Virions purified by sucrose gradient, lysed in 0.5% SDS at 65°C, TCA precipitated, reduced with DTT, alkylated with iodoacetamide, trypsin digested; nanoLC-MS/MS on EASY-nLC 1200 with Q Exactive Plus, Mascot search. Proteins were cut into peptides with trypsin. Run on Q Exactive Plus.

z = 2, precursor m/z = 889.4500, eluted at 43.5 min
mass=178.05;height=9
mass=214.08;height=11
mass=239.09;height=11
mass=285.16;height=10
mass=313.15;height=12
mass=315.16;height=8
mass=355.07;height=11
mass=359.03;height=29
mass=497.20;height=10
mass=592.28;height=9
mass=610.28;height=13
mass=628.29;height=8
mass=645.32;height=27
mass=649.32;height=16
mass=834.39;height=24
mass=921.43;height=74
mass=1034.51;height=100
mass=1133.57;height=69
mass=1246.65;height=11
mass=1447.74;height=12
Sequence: GSSVSNLVISNAGTSDAAK
Probability: 90%
Next best: n/a
Modifications: none
Theoretical neutral mass: 1776.8854 Da
Cleavages seen: 8 of 18
Explained peaks:
mass=178.05;height=9 [unknown]
mass=214.08;height=11 [b3-H2O]
mass=239.09;height=11 [unknown]
mass=285.16;height=10 [unknown]
mass=313.15;height=12 [b4-H2O]
mass=315.16;height=8 [int(SNL)]
mass=355.07;height=11 [unknown]
mass=359.03;height=29 [unknown]
mass=497.20;height=10 [unknown]
mass=592.28;height=9 [y6]
mass=610.28;height=13 [unknown]
mass=628.29;height=8 [b7-NH3]
mass=645.32;height=27 [b7]
mass=649.32;height=16 [y7]
mass=834.39;height=24 [y9]
mass=921.43;height=74 [y10]
mass=1034.51;height=100 [y11]
mass=1133.57;height=69 [y12]
mass=1246.65;height=11 [y13]
mass=1447.74;height=12 [y15]